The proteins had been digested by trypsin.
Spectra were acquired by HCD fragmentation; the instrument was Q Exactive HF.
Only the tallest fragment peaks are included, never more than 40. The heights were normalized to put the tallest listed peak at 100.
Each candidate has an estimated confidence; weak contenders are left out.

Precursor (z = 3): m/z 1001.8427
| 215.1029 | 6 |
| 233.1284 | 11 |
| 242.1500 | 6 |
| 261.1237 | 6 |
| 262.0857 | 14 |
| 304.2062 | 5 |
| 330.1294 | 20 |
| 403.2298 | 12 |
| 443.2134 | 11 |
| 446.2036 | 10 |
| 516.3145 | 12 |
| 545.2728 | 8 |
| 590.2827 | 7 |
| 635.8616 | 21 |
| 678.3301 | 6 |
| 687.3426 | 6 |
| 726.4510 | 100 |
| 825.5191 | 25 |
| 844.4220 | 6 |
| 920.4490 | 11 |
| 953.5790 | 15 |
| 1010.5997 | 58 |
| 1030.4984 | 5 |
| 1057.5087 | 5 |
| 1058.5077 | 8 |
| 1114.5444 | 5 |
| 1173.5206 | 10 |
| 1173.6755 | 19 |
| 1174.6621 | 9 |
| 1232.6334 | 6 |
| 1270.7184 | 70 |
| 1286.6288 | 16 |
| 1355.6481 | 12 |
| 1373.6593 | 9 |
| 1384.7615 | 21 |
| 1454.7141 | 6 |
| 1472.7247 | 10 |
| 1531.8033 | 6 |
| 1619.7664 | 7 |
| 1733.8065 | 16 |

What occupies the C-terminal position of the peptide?
Arginine, R.

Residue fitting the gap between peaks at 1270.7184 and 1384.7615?
The gap amounts to 114.0431; the matching residue is asparagine (N) at residue mass 114.0429.

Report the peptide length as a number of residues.
It has 26 residues.

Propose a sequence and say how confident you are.
DVDLFNKPEDISVM(ox)NPYGQVPILVER
Match confidence: almost certain

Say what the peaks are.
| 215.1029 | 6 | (b2)
| 233.1284 | 11 | (internal PY-CO)
| 242.1500 | 6 | (unknown)
| 261.1237 | 6 | (internal PY)
| 262.0857 | 14 | (internal M(ox)N)
| 304.2062 | 5 | (unknown)
| 330.1294 | 20 | (b3)
| 403.2298 | 12 | (y3)
| 443.2134 | 11 | (b4)
| 446.2036 | 10 | (internal PYGQ)
| 516.3145 | 12 | (y4)
| 545.2728 | 8 | (internal PYGQV)
| 590.2827 | 7 | (b5)
| 635.8616 | 21 | (y11^2+)
| 678.3301 | 6 | (b12-H2O^2+)
| 687.3426 | 6 | (unknown)
| 726.4510 | 100 | (y6)
| 825.5191 | 25 | (y7)
| 844.4220 | 6 | (unknown)
| 920.4490 | 11 | (unknown)
| 953.5790 | 15 | (y8)
| 1010.5997 | 58 | (y9)
| 1030.4984 | 5 | (unknown)
| 1057.5087 | 5 | (unknown)
| 1058.5077 | 8 | (b9)
| 1114.5444 | 5 | (unknown)
| 1173.5206 | 10 | (unknown)
| 1173.6755 | 19 | (unknown)
| 1174.6621 | 9 | (unknown)
| 1232.6334 | 6 | (unknown)
| 1270.7184 | 70 | (y11)
| 1286.6288 | 16 | (b11)
| 1355.6481 | 12 | (b12-H2O)
| 1373.6593 | 9 | (b12)
| 1384.7615 | 21 | (y12)
| 1454.7141 | 6 | (b13-H2O)
| 1472.7247 | 10 | (b13)
| 1531.8033 | 6 | (y13)
| 1619.7664 | 7 | (b14)
| 1733.8065 | 16 | (b15)

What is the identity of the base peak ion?
The peak at m/z 726.4510 comes from y6, that is, the last 6 residues (PILVER), charge 1+.

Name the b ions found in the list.
b2, b3, b4, b5, b9, b11, b12, b13, b14 and b15.

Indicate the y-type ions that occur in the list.
y3, y4, y6, y7, y8, y9, y11, y12 and y13.